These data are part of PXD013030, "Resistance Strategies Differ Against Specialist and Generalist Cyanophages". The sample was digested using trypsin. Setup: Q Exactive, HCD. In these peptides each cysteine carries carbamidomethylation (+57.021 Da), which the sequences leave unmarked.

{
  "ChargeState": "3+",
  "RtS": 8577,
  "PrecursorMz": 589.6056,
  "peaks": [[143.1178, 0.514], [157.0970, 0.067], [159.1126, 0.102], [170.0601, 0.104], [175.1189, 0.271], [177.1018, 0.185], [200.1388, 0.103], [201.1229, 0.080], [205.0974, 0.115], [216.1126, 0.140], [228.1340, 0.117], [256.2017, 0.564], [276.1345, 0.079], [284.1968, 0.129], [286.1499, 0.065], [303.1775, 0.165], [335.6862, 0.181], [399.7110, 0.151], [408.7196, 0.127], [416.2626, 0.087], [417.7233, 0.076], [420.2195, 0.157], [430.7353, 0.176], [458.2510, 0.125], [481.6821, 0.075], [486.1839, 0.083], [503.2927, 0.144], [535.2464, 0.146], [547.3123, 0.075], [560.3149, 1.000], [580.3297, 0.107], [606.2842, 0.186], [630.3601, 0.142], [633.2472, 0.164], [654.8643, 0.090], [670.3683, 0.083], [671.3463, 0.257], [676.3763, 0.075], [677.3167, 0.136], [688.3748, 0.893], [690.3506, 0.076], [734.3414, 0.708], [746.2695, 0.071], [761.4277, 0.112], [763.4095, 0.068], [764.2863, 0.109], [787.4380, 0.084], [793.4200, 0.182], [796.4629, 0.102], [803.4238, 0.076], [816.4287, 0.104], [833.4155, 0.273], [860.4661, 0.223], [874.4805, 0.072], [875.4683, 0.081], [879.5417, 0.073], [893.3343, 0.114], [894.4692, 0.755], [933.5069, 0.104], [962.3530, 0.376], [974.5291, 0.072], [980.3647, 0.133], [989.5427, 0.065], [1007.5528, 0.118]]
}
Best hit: FPS[+27.9949]ASDMESVQGSIQR
Certainty: 40%
Not ruled out: FPSAS[+27.9949]DMESVQGSIQR [40%]; [+27.9949]-FPSASDMESVQGSIQR [10%]
Positional isomers that this scan does not fully resolve.
Fragment assignments (first sequence): y1 at 175.1189 | y2 at 303.1775 | y3 at 416.2626 | y4 at 503.2927 | y5 at 560.3149 | y6 at 688.3748 | y7 at 787.4380 | y8 at 874.4805 | b6 at 633.2472 | b7 at 764.2863 | b8 at 893.3343 | b9 at 980.3647 | y2-NH3 at 286.1499 | y6-H2O at 670.3683 | y6-NH3 at 671.3463 | y6-H2O++ at 335.6862 | b9-H2O at 962.3530 | PS[+27.9949]ASD internal at 486.1839